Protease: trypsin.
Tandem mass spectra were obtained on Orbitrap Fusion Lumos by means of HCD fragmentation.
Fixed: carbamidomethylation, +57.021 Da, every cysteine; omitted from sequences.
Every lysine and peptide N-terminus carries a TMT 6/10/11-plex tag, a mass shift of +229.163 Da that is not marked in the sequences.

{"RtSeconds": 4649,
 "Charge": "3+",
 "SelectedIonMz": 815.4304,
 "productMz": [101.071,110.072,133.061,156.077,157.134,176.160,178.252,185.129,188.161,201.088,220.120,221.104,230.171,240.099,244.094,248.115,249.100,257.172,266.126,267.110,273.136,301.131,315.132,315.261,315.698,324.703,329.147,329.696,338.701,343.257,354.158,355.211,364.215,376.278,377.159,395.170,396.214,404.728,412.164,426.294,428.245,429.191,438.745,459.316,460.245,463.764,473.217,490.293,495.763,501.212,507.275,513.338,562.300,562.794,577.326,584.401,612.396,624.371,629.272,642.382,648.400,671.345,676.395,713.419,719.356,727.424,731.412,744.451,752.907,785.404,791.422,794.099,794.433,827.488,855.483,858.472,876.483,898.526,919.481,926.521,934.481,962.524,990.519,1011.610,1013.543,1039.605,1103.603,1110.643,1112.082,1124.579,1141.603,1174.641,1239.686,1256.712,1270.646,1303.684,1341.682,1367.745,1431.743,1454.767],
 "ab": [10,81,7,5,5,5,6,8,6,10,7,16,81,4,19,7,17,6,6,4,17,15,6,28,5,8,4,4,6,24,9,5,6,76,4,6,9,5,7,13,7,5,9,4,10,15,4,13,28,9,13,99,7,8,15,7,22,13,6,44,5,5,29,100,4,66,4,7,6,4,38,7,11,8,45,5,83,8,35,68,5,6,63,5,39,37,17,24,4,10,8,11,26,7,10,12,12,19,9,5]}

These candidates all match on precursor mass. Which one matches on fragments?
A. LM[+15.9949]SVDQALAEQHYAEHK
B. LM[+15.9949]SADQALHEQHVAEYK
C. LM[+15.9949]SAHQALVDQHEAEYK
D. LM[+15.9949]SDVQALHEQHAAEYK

Select A (LM[+15.9949]SVDQALAEQHYAEHK). Matched fragment ions of the b and y series: 26 for A, 8 for B, 6 for C and 12 for D.

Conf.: confident, 99%
Labelled peaks: Q immonium (101.071); H immonium (110.072); int. AL-28 (157.134); int. AL (185.129); int. AE (201.088); tag ion (230.171); int. DQ (244.094); int. EH-18 (249.100); y2^2 (257.172); int. QH (266.126); int. EH (267.110); int. HY-28 (273.136); int. HY (301.131); int. DQA (315.132); a1 (315.261); int. AEQ (329.147); b1 (343.257); y1 (376.278); int. EQH-18 (377.159); int. EQH (395.170); b2-64 (426.294); int. QHY (429.191); y5^2 (438.745); b2 (490.293); int. HYAE (501.212); y6^2 (507.275); y2 (513.338); y7-18^2 (562.300); y7-17^2 (562.794); b3 (577.326); b4-64 (612.396); y3-18 (624.371); y3 (642.382); a4 (648.400); y9^2 (671.345); b4 (676.395); y4 (713.419); b5-64 (727.424); b5 (791.422); parent-64^3 (794.099); parent-64^3+i (794.433); b6-64 (855.483); y5-18 (858.472); y5 (876.483); b6 (919.481); b7-64 (926.521); y14^2 (934.481); a7 (962.524); b7 (990.519); y6 (1013.543); b8-64 (1039.605); b8 (1103.603); b9-64 (1110.643); y7-17 (1124.579); y7 (1141.603); b9 (1174.641); b10-64 (1239.686); y8 (1270.646); b10 (1303.684); y9 (1341.682); b11-64 (1367.745); b11 (1431.743); y10 (1454.767)